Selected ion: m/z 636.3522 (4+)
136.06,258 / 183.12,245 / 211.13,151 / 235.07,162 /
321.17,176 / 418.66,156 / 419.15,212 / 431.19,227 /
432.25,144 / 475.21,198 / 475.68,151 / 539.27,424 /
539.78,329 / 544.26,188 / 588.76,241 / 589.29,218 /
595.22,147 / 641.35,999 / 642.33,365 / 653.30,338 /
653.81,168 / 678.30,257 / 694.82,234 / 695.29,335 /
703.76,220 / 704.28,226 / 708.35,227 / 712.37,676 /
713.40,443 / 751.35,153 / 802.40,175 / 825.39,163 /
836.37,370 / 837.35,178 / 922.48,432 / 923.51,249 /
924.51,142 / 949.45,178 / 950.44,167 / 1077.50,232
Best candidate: RHWDLQLQVETLTPIAPIQQR
Reliability: confident, 99%
Close rivals: none found
PTMs: none | Calculated monoisotopic mass: 2541.3816 Da | Mass error: -0.7 ppm | Explained intensity: 66% | Bond coverage: 14 of 20 | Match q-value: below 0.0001 | Source protein: UDP-sulfoquinovose synthase (Tery_0398, Q119G0) | Protein positions: 36-56 | Neutral mass: 2541.380 Da | Residues the ladder does not order: R1-D4, L12-T13, Q19-R21
Explained peaks: y3+ 431.19, y4+ 544.26, y5+ 641.35, y5++ 321.17, y6+ 712.37, y7+ 825.39, y8+ 922.48, b4+ 595.22, b5+ 708.35, b6+ 836.37, b6++ 419.15, b7+ 949.45, b7++ 475.21, b8+ 1077.50, b8++ 539.27, b9++ 588.76, b10++ 653.30, b11++ 704.28, b11-H2O++ 694.82, b12-H2O++ 751.35, b13-NH3++ or b13-H2O++ 802.40, y5+ isotope 642.33, b6+ isotope 837.35, y8+ isotope 923.51

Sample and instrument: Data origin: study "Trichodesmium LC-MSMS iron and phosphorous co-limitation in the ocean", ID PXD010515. The sample was sourced from Trichodesmium erythraeum IMS101. Sample conditions: strain: IMS101. Proteins were proteolysed with trypsin. The mass spectrometer used for acquisition was Orbitrap Fusion. Fragment tolerance: 0.5 m/z.